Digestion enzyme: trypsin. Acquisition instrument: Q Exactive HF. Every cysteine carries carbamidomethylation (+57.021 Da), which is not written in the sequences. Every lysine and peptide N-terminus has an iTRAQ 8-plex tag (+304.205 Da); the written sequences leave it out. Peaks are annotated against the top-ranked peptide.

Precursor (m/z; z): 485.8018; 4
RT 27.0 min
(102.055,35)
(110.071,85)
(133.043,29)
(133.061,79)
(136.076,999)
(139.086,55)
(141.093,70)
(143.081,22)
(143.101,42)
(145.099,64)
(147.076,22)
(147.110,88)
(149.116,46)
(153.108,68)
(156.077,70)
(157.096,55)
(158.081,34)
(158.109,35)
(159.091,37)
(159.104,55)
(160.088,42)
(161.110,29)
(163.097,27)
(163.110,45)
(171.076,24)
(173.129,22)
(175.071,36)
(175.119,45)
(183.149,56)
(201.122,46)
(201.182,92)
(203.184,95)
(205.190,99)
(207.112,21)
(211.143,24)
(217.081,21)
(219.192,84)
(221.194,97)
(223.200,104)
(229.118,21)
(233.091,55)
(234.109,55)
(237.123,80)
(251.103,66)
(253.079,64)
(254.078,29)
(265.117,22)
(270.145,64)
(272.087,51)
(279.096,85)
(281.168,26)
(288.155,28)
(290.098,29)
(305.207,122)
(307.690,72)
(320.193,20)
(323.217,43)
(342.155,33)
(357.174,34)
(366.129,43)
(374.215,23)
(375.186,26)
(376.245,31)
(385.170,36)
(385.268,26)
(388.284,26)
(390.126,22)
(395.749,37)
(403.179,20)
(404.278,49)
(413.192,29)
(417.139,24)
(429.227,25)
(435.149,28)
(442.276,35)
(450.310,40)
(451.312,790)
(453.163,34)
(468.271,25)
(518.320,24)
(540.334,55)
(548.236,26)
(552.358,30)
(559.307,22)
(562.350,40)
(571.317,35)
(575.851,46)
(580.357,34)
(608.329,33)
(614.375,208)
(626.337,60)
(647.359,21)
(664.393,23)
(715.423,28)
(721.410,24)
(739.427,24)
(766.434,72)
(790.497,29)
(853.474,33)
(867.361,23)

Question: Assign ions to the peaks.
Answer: y1+ +K = 451.312 | y2+ +E = 580.357 | y4+ +PL = 790.497 | y4++ = 395.749 | b1+ +V = 404.278 | b2+ +N = 518.320 | b3+ +E = 647.359 | b4++ +K = 540.334 | b5++ +A = 575.851 | y2-H2O+ = 562.350 | imm(E) = 102.055

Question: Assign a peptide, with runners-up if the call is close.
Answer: VNEKAPLEK - near certain